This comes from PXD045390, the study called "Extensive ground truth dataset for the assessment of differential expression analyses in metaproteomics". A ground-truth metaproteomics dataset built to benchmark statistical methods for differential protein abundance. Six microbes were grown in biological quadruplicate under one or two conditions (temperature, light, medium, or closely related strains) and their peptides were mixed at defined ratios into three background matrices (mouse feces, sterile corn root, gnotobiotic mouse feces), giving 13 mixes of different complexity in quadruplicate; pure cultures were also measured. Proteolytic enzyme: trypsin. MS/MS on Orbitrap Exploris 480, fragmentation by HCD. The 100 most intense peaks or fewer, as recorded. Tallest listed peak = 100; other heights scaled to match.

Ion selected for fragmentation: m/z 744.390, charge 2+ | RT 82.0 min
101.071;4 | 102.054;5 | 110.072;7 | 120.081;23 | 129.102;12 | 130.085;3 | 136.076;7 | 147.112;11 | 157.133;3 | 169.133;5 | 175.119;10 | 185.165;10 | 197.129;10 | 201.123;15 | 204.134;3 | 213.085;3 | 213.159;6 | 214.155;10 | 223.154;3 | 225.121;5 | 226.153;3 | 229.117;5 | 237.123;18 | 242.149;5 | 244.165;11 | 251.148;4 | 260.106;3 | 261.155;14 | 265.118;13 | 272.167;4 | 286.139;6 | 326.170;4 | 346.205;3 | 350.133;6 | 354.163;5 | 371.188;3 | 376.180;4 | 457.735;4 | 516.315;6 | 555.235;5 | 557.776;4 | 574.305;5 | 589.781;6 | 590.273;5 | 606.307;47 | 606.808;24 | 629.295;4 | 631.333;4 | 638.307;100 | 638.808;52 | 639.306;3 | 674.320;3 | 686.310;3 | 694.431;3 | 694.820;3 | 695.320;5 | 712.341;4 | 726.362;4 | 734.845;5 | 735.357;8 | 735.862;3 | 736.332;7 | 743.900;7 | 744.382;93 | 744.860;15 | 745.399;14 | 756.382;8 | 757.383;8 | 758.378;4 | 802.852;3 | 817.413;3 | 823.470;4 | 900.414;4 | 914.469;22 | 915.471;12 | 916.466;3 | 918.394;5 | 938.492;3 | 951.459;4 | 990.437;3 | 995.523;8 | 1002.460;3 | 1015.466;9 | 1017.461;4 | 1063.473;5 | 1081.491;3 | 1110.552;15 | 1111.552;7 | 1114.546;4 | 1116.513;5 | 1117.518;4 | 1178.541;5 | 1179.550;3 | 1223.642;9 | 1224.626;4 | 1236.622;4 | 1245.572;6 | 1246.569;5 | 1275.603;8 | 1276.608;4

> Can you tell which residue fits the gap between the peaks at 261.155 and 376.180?
The gap comes to 115.025. The residue that fits is aspartate (D), residue mass 115.027.

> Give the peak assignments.
y1 +K: 147.112
y2 +G: 204.134
y3 +G: 261.155
y4 +D: 376.180
y10: 1081.491
y11 +P: 1178.541
y11(2+): 589.781
y12 +P: 1275.603
y12(2+): 638.307
b2 +LV: 213.159
y1-H2O: 129.102
y1-NH3: 130.085
y11-CH4SO: 1114.546
y11-CH4SO(2+): 557.776
y12-CH4SO(2+): 606.307
y12-H2O(2+): 629.295
a2: 185.165
prec(2+): 744.382
int(IDG): 286.139
imm. Q: 101.071
y12-CH4SO(2+) 13C: 606.808
y12(2+) 13C: 638.808
y12(2+) 13C2: 639.306
y11 13C: 1179.550
y12 13C: 1276.608

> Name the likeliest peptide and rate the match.
LVPPGIM(ox)M(ox)QIDGGK - strong
Apparently also in the isolation window: QLESDPWDGIQAK, charge 2, m/z 743.86; its peaks: b2 242.149, y3 346.205, b3 371.188, y5 516.315, y7 817.413, y8 914.469, y11 1245.572